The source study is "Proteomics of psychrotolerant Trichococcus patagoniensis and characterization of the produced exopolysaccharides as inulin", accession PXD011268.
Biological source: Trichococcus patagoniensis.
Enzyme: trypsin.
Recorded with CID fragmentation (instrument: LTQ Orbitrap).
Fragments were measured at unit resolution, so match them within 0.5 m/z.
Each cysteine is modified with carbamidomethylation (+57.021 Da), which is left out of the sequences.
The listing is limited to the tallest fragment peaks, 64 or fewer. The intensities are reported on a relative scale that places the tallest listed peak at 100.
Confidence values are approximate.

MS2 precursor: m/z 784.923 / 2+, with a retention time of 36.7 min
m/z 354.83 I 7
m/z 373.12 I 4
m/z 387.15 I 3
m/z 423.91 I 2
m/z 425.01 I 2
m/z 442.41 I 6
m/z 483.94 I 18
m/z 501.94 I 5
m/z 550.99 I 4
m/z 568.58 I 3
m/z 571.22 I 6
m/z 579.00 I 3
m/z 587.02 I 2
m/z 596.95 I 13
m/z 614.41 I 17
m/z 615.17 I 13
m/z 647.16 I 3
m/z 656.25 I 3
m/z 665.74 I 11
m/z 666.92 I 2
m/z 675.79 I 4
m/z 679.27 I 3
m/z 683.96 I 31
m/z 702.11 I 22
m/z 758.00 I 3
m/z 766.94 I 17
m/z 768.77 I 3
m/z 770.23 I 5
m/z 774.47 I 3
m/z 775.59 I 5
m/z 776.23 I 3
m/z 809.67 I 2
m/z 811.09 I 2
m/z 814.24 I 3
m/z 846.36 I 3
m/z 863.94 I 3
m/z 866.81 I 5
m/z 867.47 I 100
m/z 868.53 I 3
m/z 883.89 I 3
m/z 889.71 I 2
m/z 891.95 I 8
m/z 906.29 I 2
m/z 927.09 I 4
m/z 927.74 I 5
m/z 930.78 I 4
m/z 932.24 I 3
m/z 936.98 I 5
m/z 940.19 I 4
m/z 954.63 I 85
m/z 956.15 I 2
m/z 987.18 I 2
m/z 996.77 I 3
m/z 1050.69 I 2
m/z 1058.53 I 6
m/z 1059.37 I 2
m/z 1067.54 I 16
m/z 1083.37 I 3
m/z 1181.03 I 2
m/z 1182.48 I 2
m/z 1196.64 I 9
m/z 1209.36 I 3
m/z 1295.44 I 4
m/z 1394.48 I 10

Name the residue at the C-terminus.
R (arginine).

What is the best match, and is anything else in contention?
EAGDELSPGVNLLVR
How sure: secure, 99%
Other candidates: n/a

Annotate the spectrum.
373.12 (b4), 387.15 (y3), 483.94 (b5-H2O), 501.94 (b5), 596.95 (b6-H2O), 614.41 (y5), 702.11 (b7), 867.47 (y8), 868.53 (y8+i), 954.63 (y9), 1067.54 (y10), 1182.48 (b12), 1196.64 (y11), 1295.44 (b13), 1394.48 (b14)

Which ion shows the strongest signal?
m/z 867.47 = y8; the last 8 residues (PGVNLLVR), charge 1+.

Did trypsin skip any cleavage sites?
There are none.